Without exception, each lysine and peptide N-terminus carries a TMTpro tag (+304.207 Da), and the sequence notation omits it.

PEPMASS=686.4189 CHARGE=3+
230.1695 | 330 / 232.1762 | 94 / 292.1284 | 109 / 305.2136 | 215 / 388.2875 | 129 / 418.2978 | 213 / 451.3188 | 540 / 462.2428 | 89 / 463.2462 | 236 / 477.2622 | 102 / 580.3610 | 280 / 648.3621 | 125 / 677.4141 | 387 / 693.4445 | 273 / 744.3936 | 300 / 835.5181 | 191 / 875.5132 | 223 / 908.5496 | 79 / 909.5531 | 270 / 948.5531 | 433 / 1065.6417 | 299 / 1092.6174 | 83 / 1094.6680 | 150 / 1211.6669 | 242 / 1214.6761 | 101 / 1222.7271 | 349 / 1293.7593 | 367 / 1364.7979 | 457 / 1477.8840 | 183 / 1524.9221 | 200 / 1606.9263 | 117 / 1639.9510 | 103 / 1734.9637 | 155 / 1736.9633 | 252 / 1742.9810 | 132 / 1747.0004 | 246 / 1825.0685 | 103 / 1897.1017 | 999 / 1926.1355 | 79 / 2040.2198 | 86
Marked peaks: 305.2136 -> cleaved tag | 418.2978 -> b1 | 451.3188 -> y1 | 580.3610 -> y2 | 693.4445 -> y3 | 835.5181 -> y5 | 1092.6174 -> y7 | 1094.6680 -> b4 | 1222.7271 -> b5 | 1293.7593 -> b6 | 1364.7979 -> b7 | 1477.8840 -> b8 | 1524.9221 -> y8 | 1606.9263 -> b9 | 1639.9510 -> y9
Leading candidate: LDKEQAALEK (99%)
Modified residues: only the fixed ones; Theoretical neutral mass: 2056.2350 Da; Error: -0.1 ppm; Intensity explained: 40%; Bonds covered: 9 of 9; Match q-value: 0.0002; Protein: Coiled-coil domain-containing protein 93 (Ccdc93, Q7TQK5); Location: 364-373; Neutral mass: 2056.235 Da; Residues the ladder does not order: none

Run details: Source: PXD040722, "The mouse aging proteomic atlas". organism=Mus musculus. Proteomic atlas of aging across eight mouse tissues (aorta, brain, heart, kidney, liver, lung, gastrocnemius muscle, abdominal skin) from male mice aged 6, 15, 24 and 30 months, with 4 biological replicates per age. Whole-tissue lysates and, for five tissues, a low-soluble protein-enriched fraction were analysed with TMT16plex labelling, so each multiplexed run combines all ages. Experimental condition: strain: C57BL/6J; genotype: wild type; mixed in run: ages 6, 15, 24 and 30 months. Proteins were subjected to digestion with trypsin. Acquisition was done on Orbitrap Fusion Lumos.